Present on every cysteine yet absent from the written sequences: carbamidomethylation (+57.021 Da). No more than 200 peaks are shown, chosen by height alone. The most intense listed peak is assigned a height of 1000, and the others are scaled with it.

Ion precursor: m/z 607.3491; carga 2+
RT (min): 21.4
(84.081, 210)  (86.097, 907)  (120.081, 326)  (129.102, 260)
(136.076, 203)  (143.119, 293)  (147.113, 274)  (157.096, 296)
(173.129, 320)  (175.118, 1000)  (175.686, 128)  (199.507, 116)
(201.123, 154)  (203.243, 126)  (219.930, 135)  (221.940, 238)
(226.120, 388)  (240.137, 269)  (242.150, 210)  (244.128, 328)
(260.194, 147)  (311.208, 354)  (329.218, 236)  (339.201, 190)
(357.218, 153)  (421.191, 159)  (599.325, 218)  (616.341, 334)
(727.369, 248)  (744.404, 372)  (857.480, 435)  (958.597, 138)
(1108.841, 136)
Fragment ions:
147.113 y1
260.194 y2
616.341 y5
744.404 y6
857.480 y7
157.096 b2
244.128 b3
357.218 b4
727.369 y6-NH3
226.120 b3-H2O
339.201 b4-H2O
129.102 a2
329.218 a4
173.129 int(SI-CO)
201.123 int(SI)
242.150 int(IQ)
84.081 immonium K-NH3
86.097 immonium L/I
Putative peptide: VGSIIQQNNIK [99%]
Modifications: none | Formula: C52H92N16O17 | Explained intensity: 59% | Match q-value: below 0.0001 | From protein: Choline binding protein PcpA (pcpA, A0A0H2ZN79) | Observed mass: 1212.684 Da

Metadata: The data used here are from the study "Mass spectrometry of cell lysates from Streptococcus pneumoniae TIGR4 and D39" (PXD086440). The study covers Streptococcus pneumoniae TIGR4 and Streptococcus pneumoniae D39. Experimental condition: strain: TIGR4; genotype: wild type; material: cell lysate; extract: size-exclusion fractions 4-5, >10 kDa, SDS-PAGE band. The protein sample was treated with trypsin for digestion. MS instrument: Q Exactive HF.